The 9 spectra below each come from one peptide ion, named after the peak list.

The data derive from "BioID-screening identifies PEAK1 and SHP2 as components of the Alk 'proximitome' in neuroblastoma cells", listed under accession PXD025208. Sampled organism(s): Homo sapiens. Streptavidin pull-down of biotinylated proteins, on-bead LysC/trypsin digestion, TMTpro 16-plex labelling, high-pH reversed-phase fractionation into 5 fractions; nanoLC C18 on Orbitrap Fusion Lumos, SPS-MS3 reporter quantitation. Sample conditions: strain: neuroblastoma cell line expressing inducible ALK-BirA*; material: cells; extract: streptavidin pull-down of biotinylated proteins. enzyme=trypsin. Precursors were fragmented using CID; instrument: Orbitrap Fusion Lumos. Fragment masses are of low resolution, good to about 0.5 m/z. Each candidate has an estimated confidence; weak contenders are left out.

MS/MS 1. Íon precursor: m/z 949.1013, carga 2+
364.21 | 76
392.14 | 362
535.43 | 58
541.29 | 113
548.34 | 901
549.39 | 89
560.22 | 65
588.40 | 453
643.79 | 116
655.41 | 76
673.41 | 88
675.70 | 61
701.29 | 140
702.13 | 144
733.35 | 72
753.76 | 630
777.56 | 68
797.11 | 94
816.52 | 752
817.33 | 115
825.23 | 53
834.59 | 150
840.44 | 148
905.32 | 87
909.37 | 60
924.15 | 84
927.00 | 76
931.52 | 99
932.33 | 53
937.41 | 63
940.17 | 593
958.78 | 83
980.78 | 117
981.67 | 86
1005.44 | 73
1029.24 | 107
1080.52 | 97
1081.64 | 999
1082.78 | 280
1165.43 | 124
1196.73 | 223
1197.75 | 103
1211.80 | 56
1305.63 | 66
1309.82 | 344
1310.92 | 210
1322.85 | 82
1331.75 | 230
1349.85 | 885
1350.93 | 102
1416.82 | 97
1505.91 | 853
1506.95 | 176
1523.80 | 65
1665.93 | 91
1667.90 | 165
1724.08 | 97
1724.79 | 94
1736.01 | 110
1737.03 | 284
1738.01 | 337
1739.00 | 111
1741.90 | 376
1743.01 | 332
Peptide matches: {"(tmtpro)-SPVLDTK(tmtpro)PK(tmtpro)": "99%"}
PTMs: a TMTpro tag on the N-terminus, a TMTpro tag on K7 and a TMTpro tag on K9 | Matched intensity: 68% | From protein: Chloride channel CLIC-like protein 1 (CLCC1, Q96S66)
Fragment ions:
y2 548.34
y3 980.78
y4 1081.64
y4(2+) 541.29
y5 1196.73
y6 1309.82
y6(2+) 655.41
y8 1505.91
y8(2+) 753.76
b1 392.14
b3 588.40
b4 701.29
b5 816.52
b7 1349.85
b7(2+) 675.70
b7-18 1331.75
a1 364.21
a3 560.22
a4 673.41
p-18(2+) 940.17
y2+i 549.39
b5+i 817.33
y3+i 981.67
y4+i 1082.78
y5+i 1197.75
y6+i 1310.92
b7+i 1350.93
y8+i 1506.95

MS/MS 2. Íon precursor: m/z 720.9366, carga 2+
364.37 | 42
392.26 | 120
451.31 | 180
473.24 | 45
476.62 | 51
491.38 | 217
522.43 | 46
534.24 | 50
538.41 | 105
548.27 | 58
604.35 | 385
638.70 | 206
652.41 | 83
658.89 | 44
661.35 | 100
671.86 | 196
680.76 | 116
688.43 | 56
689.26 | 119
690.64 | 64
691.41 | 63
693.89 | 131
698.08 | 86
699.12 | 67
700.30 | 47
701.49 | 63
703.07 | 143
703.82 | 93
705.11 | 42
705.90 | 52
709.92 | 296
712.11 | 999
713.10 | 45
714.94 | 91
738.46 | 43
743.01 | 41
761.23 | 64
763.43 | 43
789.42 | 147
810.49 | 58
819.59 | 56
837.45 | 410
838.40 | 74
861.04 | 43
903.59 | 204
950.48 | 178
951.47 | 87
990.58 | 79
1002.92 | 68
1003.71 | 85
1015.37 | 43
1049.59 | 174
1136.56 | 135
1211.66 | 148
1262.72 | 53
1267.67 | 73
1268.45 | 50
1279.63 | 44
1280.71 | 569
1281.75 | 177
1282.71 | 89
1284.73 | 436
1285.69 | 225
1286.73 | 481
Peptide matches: {"(tmtpro)-SVLGQNSK(tmtpro)": "99%"}
PTMs: a TMTpro tag on the N-terminus and a TMTpro tag on K8 | Matched intensity: 42% | From protein: Outer kinetochore KNL1 complex subunit KNL1 (KNL1, Q8NG31)
Fragment ions:
y1 451.31
y2 538.41
y3 652.41
y5 837.45
y6 950.48
y7 1049.59
b1 392.26
b2 491.38
b3 604.35
b4 661.35
b5 789.42
b6 903.59
b7 990.58
y4-17 763.43
y5-18 819.59
b2-18 473.24
a1 364.37
p-18(2+) 712.11
y5+i 838.40
y6+i 951.47

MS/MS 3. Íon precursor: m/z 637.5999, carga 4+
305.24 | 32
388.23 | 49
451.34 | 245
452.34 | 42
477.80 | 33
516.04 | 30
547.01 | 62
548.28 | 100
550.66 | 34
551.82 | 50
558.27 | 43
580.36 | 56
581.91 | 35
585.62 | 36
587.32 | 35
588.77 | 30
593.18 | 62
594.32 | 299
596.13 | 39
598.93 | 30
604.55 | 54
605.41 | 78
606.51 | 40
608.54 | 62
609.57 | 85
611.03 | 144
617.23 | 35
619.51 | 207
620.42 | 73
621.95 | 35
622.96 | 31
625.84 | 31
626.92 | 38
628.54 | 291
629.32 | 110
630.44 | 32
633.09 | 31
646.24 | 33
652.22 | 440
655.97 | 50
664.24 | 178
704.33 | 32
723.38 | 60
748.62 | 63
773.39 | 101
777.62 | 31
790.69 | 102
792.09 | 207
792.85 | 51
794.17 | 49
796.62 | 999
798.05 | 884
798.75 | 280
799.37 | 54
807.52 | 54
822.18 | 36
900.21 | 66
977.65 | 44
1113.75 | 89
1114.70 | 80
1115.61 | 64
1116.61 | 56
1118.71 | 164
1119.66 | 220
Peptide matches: {"(tmtpro)-SSDEATK(tmtpro)PTPNPRPQSAR": "90%"}
PTMs: a TMTpro tag on the N-terminus and a TMTpro tag on K7 | Matched intensity: 23% | From protein: NHS-like protein 2 (NHSL2, Q5HYW2)
Fragment ions:
y5 558.27
y11(2+) 611.03
y15(2+) 977.65
y15(3+) 652.22
b3 594.32
b4 723.38
b17(3+) 792.09
a2 451.34
b13(3+) or b7(2+) 664.24

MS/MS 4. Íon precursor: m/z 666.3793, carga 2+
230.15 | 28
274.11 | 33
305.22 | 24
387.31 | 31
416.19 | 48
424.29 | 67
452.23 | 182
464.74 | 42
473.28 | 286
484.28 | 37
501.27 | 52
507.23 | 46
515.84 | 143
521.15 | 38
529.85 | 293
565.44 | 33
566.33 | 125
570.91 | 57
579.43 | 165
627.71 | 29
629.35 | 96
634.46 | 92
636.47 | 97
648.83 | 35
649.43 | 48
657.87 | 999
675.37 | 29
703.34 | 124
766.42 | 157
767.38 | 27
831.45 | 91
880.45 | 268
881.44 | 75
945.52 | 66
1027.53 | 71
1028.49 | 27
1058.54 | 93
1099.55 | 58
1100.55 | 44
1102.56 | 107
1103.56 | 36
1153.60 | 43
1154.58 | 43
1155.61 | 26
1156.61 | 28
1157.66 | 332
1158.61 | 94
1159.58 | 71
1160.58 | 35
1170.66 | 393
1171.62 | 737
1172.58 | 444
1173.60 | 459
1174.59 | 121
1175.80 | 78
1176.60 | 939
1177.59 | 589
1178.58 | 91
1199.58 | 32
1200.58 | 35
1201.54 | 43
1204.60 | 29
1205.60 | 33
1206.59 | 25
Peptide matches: {"(tmtpro)-FNHQNIVR": "99%"}
PTMs: a TMTpro tag on the N-terminus | Matched intensity: 30% | From protein: ALK tyrosine kinase receptor (ALK, Q9UM73)
Fragment ions:
y2 274.11
y3 387.31
y4 501.27
y5 629.35
y6 766.42
y7 880.45
b1 452.23
b2 566.33
b3 703.34
b4 831.45
b5 945.52
b5(2+) 473.28
b6 1058.54
b6(2+) 529.85
b7 1157.66
b7(2+) 579.43
y4-17 484.28
a1 424.29
a3 675.37
y6+i 767.38
y7+i 881.44
b7+i 1158.61

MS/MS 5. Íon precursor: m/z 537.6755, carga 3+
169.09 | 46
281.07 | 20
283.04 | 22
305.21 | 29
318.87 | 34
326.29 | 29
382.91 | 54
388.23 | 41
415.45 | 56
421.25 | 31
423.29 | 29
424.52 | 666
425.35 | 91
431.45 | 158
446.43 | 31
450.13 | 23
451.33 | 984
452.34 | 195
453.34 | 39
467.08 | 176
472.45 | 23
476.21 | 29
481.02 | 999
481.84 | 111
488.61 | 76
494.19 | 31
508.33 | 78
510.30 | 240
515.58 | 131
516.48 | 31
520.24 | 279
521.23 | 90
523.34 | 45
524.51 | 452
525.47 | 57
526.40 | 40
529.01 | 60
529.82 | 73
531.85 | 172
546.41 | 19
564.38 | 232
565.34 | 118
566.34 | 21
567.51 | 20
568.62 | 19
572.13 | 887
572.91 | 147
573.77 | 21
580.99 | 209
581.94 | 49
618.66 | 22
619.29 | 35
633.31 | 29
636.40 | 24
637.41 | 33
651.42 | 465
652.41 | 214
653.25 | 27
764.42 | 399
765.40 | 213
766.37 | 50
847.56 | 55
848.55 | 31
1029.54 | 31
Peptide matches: {"(tmtpro)-IFAQPVSLK(tmtpro)": "99%"}
PTMs: a TMTpro tag on the N-terminus and a TMTpro tag on K9 | Matched intensity: 72% | From protein: Bromodomain-containing protein 1 (BRD1, O95696)
Fragment ions:
y1 451.33
y2 564.38
y3 651.42
y3(2+) 326.29
y5 847.56
y5(2+) 424.52
b3 636.40
b4 764.42
b4(2+) 382.91
b5(2+) 431.45
b6(2+) 481.02
b7(2+) 524.51
b8(2+) 580.99
y2-18 546.41
b8-18(2+) 572.13
b7-18(2+) or y7-17(2+) 515.58
p-18(3+) 531.85
y1+i 452.34
y3+i 652.41
b4+i 765.40
y5+i 848.55

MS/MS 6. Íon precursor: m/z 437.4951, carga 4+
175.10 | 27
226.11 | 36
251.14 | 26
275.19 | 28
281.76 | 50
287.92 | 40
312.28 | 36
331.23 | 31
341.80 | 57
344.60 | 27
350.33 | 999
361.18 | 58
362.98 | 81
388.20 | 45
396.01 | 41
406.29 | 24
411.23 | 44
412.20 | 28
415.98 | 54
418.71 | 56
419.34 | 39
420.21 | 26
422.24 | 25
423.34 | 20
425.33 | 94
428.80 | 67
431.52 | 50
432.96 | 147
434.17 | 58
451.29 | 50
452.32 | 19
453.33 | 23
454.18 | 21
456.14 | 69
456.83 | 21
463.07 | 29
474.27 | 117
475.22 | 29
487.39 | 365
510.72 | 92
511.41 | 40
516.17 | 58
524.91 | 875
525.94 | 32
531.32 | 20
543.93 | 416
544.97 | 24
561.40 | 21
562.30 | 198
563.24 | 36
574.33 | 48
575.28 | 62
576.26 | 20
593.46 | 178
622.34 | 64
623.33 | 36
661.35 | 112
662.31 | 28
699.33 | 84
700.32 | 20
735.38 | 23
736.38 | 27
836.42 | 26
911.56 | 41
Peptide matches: {"(tmtpro)-EQVLHHPQLGER": "99%"}
PTMs: a TMTpro tag on the N-terminus | Matched intensity: 68% | From protein: Chromodomain-helicase-DNA-binding protein 7 (CHD7, Q9P2D1)
Fragment ions:
y1 175.10
y3 361.18
y4 474.27
y6 699.33
y6(2+) 350.33
y7 836.42
y7(2+) 418.71
y8(2+) 487.39
y9(2+) 543.93
y9(3+) 362.98
y10(2+) 593.46
b2 562.30
b3 661.35
b5 911.56
b6(2+) 524.91
b8(3+) 425.33
a1 406.29
y4+i 475.22
b2+i 563.24
b3+i 662.31
y6+i 700.32

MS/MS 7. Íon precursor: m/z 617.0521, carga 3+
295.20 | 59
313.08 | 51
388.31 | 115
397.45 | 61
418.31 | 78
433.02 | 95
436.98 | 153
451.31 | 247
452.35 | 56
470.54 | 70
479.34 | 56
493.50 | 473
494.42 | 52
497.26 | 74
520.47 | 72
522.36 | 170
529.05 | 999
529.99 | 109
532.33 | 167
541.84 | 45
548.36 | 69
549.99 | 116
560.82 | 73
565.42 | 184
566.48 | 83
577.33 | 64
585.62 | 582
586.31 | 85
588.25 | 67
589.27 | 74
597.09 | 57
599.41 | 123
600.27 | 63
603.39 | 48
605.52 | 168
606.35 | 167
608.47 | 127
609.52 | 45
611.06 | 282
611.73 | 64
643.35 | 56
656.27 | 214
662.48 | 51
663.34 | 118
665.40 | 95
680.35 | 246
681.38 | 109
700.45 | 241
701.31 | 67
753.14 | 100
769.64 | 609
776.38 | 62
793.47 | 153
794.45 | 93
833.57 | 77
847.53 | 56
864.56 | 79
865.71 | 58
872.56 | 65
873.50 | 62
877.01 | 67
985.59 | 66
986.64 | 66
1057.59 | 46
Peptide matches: {"(tmtpro)-IVAINGIALDNK(tmtpro)": "99%"}
PTMs: a TMTpro tag on the N-terminus and a TMTpro tag on K12 | Matched intensity: 50% | From protein: Disks large homolog 5 (DLG5, Q8TDM6)
Fragment ions:
y1 451.31
y2 565.42
y3 680.35
y4 793.47
y5 864.56
y5(2+) 433.02
b1 418.31
b3 588.25
b6 872.56
b6(2+) 436.98
b7 985.59
b7(2+) 493.50
b8(2+) 529.05
b9(2+) 585.62
y2-17 548.36
y3-17 663.34
p-18(3+) 611.06
y1+i 452.35
y2+i 566.48
y3+i 681.38
y4+i 794.45

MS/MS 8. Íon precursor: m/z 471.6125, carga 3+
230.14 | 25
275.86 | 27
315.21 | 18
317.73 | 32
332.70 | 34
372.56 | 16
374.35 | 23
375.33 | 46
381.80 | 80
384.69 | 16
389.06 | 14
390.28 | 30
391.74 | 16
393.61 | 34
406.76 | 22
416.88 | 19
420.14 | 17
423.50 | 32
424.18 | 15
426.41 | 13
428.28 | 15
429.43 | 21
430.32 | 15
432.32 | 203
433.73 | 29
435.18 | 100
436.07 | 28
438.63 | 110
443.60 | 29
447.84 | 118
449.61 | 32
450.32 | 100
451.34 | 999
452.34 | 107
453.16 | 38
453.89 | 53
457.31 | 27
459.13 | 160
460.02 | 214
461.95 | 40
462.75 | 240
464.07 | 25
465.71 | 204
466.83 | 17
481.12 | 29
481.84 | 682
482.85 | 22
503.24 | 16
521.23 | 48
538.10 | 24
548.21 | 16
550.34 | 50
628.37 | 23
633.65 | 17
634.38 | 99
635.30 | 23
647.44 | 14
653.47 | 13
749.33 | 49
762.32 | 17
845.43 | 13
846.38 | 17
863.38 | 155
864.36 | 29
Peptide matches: {"(tmtpro)-SEIDNVK(tmtpro)": "99%"}
PTMs: a TMTpro tag on the N-terminus and a TMTpro tag on K7 | Matched intensity: 57% | From protein: Keratin, type II cytoskeletal 1 (KRT1, P04264)
Fragment ions:
y1 451.34
y2 550.34
y3(2+) 332.70
y4(2+) 390.28
b2 521.23
b3 634.38
b4 749.33
b4(2+) 375.33
b5 863.38
b5(2+) 432.32
b6(2+) 481.84
p-18(3+) 465.71
y1+i 452.34
b3+i 635.30
b5+i 864.36

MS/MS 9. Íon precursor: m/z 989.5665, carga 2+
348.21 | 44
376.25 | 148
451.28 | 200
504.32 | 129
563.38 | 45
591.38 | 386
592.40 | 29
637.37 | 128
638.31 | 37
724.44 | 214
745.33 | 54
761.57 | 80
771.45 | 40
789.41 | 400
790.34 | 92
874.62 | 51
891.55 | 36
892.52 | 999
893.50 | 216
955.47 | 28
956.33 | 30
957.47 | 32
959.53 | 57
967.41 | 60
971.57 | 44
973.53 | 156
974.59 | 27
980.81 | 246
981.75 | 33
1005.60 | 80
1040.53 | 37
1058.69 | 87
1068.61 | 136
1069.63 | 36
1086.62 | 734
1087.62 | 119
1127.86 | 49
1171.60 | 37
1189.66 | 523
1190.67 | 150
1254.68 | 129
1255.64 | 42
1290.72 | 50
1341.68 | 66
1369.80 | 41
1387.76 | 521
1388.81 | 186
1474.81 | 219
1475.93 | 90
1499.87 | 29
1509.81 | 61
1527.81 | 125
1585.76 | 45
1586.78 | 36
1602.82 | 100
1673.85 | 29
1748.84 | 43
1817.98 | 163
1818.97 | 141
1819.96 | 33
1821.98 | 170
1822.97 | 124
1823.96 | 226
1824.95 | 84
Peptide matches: {"(tmtpro)-AQSPTPSLPASWK(tmtpro)": "99%"}
PTMs: a TMTpro tag on the N-terminus and a TMTpro tag on K13 | Matched intensity: 83% | From protein: Synaptopodin-2 (SYNPO2, Q9UMS6)
Fragment ions:
y1 451.28
y2 637.37
y3 724.44
y5 892.52
y6 1005.60
y8 1189.66
y9 1290.72
y10 1387.76
y11 1474.81
y12 1602.82
b1 376.25
b2 504.32
b3 591.38
b5 789.41
b7 973.53
b8 1086.62
b10 1254.68
b11 1341.68
b12 1527.81
y5-18 874.62
y8-18 1171.60
y10-18 1369.80
y12-17 1585.76
b5-18 771.45
b7-18 955.47
b8-18 1068.61
b12-18 1509.81
a1 348.21
a3 563.38
a5 761.57
a8 1058.69
a12 1499.87
p-18(2+) 980.81
b3+i 592.40
y2+i 638.31
b5+i 790.34
y5+i 893.50
b7+i 974.59
b8+i 1087.62
y8+i 1190.67
b10+i 1255.64
y10+i 1388.81
y11+i 1475.93
y12-17+i 1586.78